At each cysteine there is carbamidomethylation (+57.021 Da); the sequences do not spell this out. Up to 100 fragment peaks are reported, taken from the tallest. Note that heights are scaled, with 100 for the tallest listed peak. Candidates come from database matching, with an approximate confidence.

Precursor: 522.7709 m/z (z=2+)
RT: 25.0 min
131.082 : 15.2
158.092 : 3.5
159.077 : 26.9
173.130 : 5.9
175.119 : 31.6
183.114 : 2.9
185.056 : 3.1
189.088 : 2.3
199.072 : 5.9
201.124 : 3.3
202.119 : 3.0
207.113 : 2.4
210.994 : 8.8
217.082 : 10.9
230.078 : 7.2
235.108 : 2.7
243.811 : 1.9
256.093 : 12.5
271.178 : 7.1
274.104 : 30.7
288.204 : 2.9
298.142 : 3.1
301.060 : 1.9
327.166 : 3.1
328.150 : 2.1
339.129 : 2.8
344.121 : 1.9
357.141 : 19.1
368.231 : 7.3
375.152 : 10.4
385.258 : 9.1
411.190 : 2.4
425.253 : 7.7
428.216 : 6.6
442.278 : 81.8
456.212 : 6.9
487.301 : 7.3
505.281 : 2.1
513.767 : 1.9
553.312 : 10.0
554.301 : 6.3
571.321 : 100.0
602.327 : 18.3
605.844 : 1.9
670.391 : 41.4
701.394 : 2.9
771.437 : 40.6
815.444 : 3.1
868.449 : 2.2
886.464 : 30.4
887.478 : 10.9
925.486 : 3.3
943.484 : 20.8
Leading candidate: TGDTVEGPIR - 99%
Mods: none; Calculated monoisotopic mass: 1043.5247 Da; Taxon: Brucella abortus; Observed mass: 1043.527 Da
Interpreted peaks:
175.119 → y1 +R
288.204 → y2 +I
385.258 → y3 +P
442.278 → y4 +G
571.321 → y5 +E
670.391 → y6 +V
771.437 → y7 +T
886.464 → y8 +D
943.484 → y9 +G
159.077 → b2 +TG
274.104 → b3 +D
375.152 → b4 +T
158.092 → y1-NH3
271.178 → y2-NH3
368.231 → y3-NH3
425.253 → y4-NH3
553.312 → y5-H2O
868.449 → y8-H2O
256.093 → b3-H2O
357.141 → b4-H2O
456.212 → b5-H2O
131.082 → a2
513.767 → parent-H2O^2+
173.130 → internal TV-CO
183.114 → internal TV-H2O
189.088 → internal DT-CO
199.072 → internal DT-H2O
201.124 → internal TV
217.082 → internal DT

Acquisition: The material is from Brucella abortus. Enzymatic digestion was performed using trypsin. Measurements were performed with Q Exactive as the instrument.